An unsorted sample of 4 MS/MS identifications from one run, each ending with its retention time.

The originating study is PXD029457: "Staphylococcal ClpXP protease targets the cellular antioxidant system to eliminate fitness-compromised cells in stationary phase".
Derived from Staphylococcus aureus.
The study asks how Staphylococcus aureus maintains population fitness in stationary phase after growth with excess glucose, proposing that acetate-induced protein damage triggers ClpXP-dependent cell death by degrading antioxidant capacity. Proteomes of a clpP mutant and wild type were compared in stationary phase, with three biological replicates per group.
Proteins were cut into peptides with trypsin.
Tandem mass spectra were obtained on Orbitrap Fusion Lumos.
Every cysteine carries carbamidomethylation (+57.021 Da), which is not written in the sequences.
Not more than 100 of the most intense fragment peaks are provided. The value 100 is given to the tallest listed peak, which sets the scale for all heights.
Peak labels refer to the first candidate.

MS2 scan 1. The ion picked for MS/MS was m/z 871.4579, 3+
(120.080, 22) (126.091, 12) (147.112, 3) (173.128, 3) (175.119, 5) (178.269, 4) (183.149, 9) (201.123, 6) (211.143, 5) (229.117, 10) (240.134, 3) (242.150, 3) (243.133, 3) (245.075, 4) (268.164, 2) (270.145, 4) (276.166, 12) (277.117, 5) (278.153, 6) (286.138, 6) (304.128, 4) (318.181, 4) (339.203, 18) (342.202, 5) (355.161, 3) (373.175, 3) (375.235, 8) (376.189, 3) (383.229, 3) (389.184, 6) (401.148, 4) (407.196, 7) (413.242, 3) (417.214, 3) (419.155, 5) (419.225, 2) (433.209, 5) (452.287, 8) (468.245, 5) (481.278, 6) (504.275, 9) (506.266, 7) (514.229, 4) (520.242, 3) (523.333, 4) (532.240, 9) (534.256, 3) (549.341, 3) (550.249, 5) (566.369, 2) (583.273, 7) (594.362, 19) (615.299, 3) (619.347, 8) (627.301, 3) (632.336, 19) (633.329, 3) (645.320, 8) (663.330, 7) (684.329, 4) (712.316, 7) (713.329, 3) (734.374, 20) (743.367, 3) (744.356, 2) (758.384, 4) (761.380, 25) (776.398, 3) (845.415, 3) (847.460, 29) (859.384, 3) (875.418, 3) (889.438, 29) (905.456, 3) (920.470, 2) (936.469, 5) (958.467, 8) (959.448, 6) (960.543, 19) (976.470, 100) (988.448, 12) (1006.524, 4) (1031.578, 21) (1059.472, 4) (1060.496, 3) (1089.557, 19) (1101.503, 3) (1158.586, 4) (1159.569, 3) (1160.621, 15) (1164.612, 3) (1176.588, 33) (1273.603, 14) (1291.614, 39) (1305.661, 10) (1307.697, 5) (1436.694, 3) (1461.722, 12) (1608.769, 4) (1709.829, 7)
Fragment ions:
120.080	imm. F
147.112	y1
240.134	b3
242.150	internal IGA
268.164	internal PIG
278.153	y2
339.203	internal PIQ
342.202	internal IID
389.184	y3-H2O
407.196	y3
413.242	internal AIID
452.287	internal PIQL
468.245	internal PIGAE
481.278	b5
506.266	y4
549.341	internal PIQLP
566.369	a6
583.273	internal PIGAED
594.362	b6
619.347	y5
734.374	y6
847.460	y7
960.543	y8
1031.578	y9
1160.621	y10
1305.661	b13
1307.697	y11
Candidate peptides:
1. AAPIQLPIGAEDEFEAIIDLVEMK - 99%
tR = 141.2 min

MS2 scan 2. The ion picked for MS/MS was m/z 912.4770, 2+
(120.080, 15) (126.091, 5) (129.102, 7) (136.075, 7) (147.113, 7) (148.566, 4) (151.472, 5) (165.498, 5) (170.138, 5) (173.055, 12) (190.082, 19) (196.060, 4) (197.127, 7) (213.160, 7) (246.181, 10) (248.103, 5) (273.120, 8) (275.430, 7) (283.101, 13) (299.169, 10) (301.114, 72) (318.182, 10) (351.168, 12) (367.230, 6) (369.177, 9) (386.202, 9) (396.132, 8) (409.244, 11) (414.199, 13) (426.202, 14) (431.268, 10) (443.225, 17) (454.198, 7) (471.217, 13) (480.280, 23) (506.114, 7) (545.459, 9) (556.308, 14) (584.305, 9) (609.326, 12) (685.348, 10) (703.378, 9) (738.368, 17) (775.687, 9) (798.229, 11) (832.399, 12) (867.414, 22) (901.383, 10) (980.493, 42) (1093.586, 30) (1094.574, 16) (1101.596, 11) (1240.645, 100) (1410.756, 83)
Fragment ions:
120.080	imm. F
129.102	y1-H2O
136.075	imm. Y
147.113	y1
173.055	b2
246.181	y2
273.120	a3
283.101	b3-H2O
299.169	internal GQI
301.114	b3
318.182	internal GIF
386.202	a4
409.244	y3
414.199	b4
431.268	internal IGIF
443.225	a5
454.198	b5-NH3
471.217	b5
480.280	y4
556.308	a6
584.305	b6
609.326	y5
738.368	y6
867.414	y7
980.493	y8
1093.586	y9
1240.645	y10
1410.756	y12
Candidate peptides:
1. N[Deamidated]GQIGIFIIEEEAYVK - 98%
tR = 126.6 min

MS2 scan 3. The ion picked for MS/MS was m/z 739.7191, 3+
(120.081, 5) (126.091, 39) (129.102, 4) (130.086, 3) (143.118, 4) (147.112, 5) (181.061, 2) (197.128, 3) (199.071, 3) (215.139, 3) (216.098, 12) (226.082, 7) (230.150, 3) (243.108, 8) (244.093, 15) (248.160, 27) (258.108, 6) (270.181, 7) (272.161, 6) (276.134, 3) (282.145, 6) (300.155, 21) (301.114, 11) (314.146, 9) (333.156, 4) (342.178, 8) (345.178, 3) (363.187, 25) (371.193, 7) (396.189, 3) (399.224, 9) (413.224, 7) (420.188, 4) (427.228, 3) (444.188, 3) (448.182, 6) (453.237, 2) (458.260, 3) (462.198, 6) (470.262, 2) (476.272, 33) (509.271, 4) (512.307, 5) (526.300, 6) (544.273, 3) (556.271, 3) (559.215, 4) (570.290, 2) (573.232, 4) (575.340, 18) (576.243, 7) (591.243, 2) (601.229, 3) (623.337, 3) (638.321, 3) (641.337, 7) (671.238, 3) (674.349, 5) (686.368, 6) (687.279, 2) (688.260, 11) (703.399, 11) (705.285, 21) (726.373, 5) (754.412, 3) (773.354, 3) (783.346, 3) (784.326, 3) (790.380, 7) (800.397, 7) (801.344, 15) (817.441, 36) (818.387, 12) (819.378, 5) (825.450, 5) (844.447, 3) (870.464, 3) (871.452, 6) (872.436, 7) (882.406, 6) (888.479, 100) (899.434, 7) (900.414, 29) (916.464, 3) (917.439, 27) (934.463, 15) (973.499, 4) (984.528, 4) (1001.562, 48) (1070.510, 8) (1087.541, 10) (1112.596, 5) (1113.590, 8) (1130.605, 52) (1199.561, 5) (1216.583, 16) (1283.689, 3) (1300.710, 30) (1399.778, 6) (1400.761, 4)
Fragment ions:
120.081	imm. F
126.091	imm. K(ac)-NH3
129.102	y1-H2O
130.086	y1-NH3
143.118	imm. K(ac)
147.112	y1
216.098	a2
226.082	b2-H2O
230.150	y2-H2O
243.108	internal NQ
244.093	b2
248.160	y2
258.108	internal QE
270.181	internal VK[Acetyl]
272.161	internal K[Acetyl]E-CO
276.134	internal FQ
282.145	internal K[Acetyl]E-H2O
300.155	internal K[Acetyl]E
301.114	b3
314.146	internal ANQ
333.156	internal GFQ
342.178	internal NQV
345.178	y3-H2O
363.187	y3
371.193	internal QEL
399.224	internal VK[Acetyl]E
420.188	a4
427.228	internal IANQ
448.182	b4
458.260	y4-H2O
462.198	internal EGFQ
470.262	internal QELV
476.272	y4
512.307	internal ELVK[Acetyl]
544.273	b9(2+)
559.215	b5-NH3
575.340	y5
576.243	b5
686.368	y6-NH3
687.279	b6-H2O
688.260	b6-NH3
703.399	y6
705.285	b6
801.344	b7-NH3
817.441	y7
870.464	y8-H2O
888.479	y8
899.434	b8-H2O
900.414	b8-NH3
917.439	b8
984.528	y9-NH3
1001.562	y9
1070.510	b9-NH3
1087.541	b9
1112.596	y10-H2O
1130.605	y10
1199.561	b10-NH3
1216.583	b10
1283.689	y11-NH3
1300.710	y11
1399.778	y12
Candidate peptides:
1. NEGFQELVK[Acetyl]EIANQVLDTK - 90%
tR = 136.3 min

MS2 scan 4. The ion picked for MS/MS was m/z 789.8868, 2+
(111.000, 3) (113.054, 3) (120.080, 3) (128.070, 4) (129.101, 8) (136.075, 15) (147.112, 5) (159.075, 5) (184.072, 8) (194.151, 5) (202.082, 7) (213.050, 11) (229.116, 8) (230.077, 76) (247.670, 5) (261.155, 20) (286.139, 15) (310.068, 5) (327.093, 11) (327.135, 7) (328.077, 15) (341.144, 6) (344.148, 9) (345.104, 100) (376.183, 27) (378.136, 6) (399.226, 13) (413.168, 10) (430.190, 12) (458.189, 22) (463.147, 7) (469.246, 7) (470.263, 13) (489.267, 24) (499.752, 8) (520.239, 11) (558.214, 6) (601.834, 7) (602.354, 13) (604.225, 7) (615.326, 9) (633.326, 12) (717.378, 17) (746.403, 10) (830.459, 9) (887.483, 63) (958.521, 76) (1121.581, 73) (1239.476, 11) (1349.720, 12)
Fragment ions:
129.101	y1-H2O
136.075	imm. Y
147.112	y1
202.082	a2
213.050	b2-NH3
229.116	internal DL
230.077	b2
261.155	y2
286.139	internal GID
327.093	b3-H2O
328.077	b3-NH3
345.104	b3
376.183	y3
399.226	internal GIDL
430.190	a4
458.189	b4
489.267	y4
602.354	y5
604.225	b5-NH3
717.378	y6
830.459	y7
887.483	y8
958.521	y9
1121.581	y10
Candidate peptides:
1. NDDLYAGIDLIN[Deamidated]NK - 95%
tR = 95.4 min